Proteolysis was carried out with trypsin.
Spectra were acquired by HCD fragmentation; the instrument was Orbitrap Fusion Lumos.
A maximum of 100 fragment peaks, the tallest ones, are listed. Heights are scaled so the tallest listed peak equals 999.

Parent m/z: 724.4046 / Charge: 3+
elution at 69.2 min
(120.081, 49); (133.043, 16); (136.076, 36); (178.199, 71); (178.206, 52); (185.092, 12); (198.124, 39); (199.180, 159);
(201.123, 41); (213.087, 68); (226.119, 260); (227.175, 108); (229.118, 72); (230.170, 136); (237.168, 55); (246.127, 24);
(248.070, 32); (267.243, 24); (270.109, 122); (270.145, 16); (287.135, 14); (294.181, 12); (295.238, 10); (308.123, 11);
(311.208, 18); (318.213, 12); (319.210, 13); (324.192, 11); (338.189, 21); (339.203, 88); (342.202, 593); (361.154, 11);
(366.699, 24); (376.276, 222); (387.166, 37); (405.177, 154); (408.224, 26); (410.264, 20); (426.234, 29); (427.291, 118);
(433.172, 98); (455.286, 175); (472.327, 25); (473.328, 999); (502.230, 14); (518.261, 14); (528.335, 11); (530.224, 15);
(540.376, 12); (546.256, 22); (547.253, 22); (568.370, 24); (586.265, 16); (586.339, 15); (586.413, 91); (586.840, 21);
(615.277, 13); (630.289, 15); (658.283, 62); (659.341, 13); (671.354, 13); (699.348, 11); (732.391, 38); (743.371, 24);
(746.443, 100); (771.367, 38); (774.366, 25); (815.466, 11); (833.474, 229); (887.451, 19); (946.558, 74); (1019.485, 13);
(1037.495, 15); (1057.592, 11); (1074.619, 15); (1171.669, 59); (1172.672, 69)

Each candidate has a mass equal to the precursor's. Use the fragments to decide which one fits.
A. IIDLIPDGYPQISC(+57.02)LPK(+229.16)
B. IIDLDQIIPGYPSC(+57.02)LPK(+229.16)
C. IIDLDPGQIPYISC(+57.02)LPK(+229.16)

IIDLIPDGYPQISC(+57.02)LPK(+229.16) (A). The b and y ion matches total 14 for A, 9 for B and 10 for C.

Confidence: 0.99
Identified fragments: y1 at 376.276, y2 at 473.328, y2²⁺ at 237.168, y3 at 586.413, y4 at 746.443, y5 at 833.474, y6 at 946.558, y7 at 1074.619, y8 at 1171.669, y8²⁺ at 586.339, b2 at 227.175, b3 at 342.202, b4 at 455.286, b5 at 568.370, y5-H2O at 815.466, y7-NH3 at 1057.592, b3-H2O at 324.192, a2 at 199.180, a4 at 427.291, a5 at 540.376, int. PD-CO at 185.092, int. PQ-CO at 198.124, int. IS at 201.123, int. PD at 213.087, int. PQ at 226.119, int. ID at 229.118, int. SC(+57.02) at 248.070, int. PDG at 270.109, int. PQI at 339.203, int. ISC(+57.02) at 361.154, int. PQIS at 426.234, int. PDGY at 433.172, int. PDGYP at 530.224, int. PQISC(+57.02) at 586.265, int. PDGYPQ at 658.283, int. PQISC(+57.02)L at 699.348, imm C(cam) at 133.043, imm Y at 136.076, whole tag at 230.170, y8²⁺+i at 586.840, y8+i at 1172.672